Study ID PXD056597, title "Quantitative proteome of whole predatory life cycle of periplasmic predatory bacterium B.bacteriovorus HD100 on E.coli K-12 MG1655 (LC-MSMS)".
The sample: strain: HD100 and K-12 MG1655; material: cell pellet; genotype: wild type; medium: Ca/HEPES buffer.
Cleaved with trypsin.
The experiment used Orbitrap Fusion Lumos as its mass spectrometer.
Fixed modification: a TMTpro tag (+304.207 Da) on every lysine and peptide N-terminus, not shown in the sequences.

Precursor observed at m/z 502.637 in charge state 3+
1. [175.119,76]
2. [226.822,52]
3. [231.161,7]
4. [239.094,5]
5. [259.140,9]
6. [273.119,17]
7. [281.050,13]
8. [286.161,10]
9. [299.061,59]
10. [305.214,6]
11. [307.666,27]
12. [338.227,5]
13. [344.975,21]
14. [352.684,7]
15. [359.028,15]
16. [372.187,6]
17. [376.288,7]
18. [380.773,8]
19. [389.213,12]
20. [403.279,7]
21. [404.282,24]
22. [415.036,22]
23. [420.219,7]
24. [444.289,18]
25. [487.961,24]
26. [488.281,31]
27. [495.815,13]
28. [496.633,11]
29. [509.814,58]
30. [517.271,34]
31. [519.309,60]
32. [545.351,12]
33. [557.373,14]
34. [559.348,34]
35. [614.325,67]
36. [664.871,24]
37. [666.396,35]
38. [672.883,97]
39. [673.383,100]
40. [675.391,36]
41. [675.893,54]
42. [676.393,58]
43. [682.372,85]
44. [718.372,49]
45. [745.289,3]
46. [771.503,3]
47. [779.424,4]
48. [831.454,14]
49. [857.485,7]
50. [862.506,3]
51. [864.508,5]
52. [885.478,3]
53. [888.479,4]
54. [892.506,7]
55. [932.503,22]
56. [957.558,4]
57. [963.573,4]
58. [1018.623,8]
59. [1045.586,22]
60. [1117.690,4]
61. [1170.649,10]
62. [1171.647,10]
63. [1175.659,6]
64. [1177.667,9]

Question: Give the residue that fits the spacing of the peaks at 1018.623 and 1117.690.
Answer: Peak-to-peak difference 99.067; matches valine (V), residue mass 99.068.

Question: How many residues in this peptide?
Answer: The peptide is 10 residues long.

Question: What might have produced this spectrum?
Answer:
1) RITITEVVDR | 99%

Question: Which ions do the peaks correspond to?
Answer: 175.119: y1; 389.213: y3; 488.281: y4; 718.372: y6; 831.454: y7; 932.503: y8; 1045.586: y9; 231.161: b1++; 338.227: b3++; 1018.623: b6; 509.814: b6++; 1117.690: b7; 559.348: b7++; 666.396: b9++; 273.119: y2-NH3; 372.187: y3-NH3; 557.373: b2-NH3; 771.503: b4-NH3; 496.633: precursor-H2O+++; 305.214: whole tag

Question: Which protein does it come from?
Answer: branched-chain-amino-acid transaminase (ilvE, Q6MNU9), residues 277 to 286.

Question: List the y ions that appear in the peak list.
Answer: y1, y3, y4, y6, y7, y8 and y9.

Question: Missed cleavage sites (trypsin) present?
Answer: n = 1; after R1.